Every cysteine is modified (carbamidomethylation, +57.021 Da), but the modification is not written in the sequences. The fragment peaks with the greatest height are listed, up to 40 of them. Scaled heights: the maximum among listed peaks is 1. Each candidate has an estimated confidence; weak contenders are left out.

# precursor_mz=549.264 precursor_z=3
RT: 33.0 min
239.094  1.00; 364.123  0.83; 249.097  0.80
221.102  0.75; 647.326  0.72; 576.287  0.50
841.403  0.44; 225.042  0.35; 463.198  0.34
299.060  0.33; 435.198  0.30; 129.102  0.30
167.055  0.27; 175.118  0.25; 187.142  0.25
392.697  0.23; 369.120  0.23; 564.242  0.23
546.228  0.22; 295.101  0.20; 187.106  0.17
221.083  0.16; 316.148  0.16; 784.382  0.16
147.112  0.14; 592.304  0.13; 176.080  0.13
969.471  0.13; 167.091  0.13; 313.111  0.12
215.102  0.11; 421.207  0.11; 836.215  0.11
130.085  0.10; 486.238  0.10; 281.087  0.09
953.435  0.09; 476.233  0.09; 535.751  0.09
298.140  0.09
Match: (pyro)-QHDVTLQGHAIQCR - very strong
Intensity explained: 62%
Backbone bonds with an ion: 11 of 13
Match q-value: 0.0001
From protein: Pyruvate carboxylase, subunit A (pycA, A0A0K2GAB2)
Location: 349-362
Order taken from the database: Q1-H2, Q12-C13
What each peak is:
239.094  1.00 [?]; 364.123  0.83 [b3]; 249.097  0.80 [b2]
221.102  0.75 [a2]; 647.326  0.72 [y5]; 576.287  0.50 [y4]
841.403  0.44 [y7]; 225.042  0.35 [?]; 463.198  0.34 [b4]
299.060  0.33 [?]; 435.198  0.30 [a4]; 129.102  0.30 [?]
167.055  0.27 [?]; 175.118  0.25 [y1]; 187.142  0.25 [?]
392.697  0.23 [y6^2+]; 369.120  0.23 [?]; 564.242  0.23 [b5]
546.228  0.22 [b5-18]; 295.101  0.20 [?]; 187.106  0.17 [int DV-28]
221.083  0.16 [?]; 316.148  0.16 [int DVT]; 784.382  0.16 [y6]
147.112  0.14 [?]; 592.304  0.13 [b11^2+]; 176.080  0.13 [?]
969.471  0.13 [y8]; 167.091  0.13 [?]; 313.111  0.12 [?]
215.102  0.11 [int DV]; 421.207  0.11 [y7^2+]; 836.215  0.11 [?]
130.085  0.10 [?]; 486.238  0.10 [?]; 281.087  0.09 [?]
953.435  0.09 [?]; 476.233  0.09 [?]; 535.751  0.09 [b10^2+]
298.140  0.09 [int DVT-18]

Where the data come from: Sample species: Nitrospira moscoviensis. Sample details: run type: fraction series; strain: M-1; genome: NZ_CP011801.1; material: cells; medium: NOB mineral salts medium with nitrite; setting: membrane bioreactor, steady state; extract: soluble protein fraction, high pH reversed-phase fractionated; fraction: high pH fraction 4. Enzyme: trypsin. The instrument used was Q Exactive.